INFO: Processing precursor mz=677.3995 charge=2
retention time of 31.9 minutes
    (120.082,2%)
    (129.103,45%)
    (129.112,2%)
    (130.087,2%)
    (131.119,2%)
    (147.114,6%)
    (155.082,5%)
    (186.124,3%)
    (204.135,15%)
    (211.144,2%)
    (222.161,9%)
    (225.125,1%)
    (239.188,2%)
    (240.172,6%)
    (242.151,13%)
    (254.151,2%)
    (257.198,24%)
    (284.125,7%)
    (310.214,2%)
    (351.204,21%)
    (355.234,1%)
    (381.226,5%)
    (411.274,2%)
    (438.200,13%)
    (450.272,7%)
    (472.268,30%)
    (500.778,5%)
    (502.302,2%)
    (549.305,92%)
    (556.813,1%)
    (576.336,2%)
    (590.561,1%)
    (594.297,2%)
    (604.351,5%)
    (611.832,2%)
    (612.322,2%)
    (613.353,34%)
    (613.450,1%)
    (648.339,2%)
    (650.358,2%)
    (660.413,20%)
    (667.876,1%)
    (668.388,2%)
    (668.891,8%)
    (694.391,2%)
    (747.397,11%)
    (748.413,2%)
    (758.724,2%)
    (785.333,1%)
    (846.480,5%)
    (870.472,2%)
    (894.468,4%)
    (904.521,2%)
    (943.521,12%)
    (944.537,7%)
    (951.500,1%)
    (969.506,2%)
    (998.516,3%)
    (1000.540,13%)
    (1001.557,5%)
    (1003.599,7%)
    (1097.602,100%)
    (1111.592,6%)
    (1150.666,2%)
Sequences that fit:
1) KKPGPGEPLVFGK (0.99)
PTMs: none | Calculated mass: 1352.7816 Da | Precursor mass error: +2.1 ppm | Explained intensity: 81% | Cleavages seen: 10 of 12 | Protein: Branched-chain-amino-acid aminotransferase, mitochondrial (BCAT2, O15382) | Taxon: Homo sapiens | Neutral mass: 1352.784 Da | Order not fixed by the main ion series: G6-E7, P8-L9
What each peak is: 120.082 -> imm(F); 129.103 -> y(1)-H2O; 130.087 -> y(1)-NH3; 147.114 -> y(1); 155.082 -> int. PG; 186.124 -> y(2)-H2O; 204.135 -> y(2); 211.144 -> int. PL; 239.188 -> b(2)-H2O; 240.172 -> b(2)-NH3; 257.198 -> b(2); 284.125 -> int. PGE; 310.214 -> int. PLV; 351.204 -> y(3); 411.274 -> b(4); 438.200 -> int. PGPGE; 450.272 -> y(4); 472.268 -> y(9)(2+); 500.778 -> y(10)(2+); 502.302 -> b(10)(2+); 549.305 -> y(11)(2+); 604.351 -> b(12)(2+); 613.353 -> y(12)(2+); 660.413 -> y(6); 668.891 -> precursor-NH3(2+); 694.391 -> b(7); 846.480 -> y(8); 904.521 -> b(9); 943.521 -> y(9); 1003.599 -> b(10); 1097.602 -> y(11); 1150.666 -> b(11)
Apparently also in the isolation window: LQLEMTQKPHK [z=2] - 242.151 -> b(2); 355.234 -> b(3); 381.226 -> y(3); 998.516 -> y(8); 1111.592 -> y(9)

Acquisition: Species: Homo sapiens. The method of fragmentation was HCD.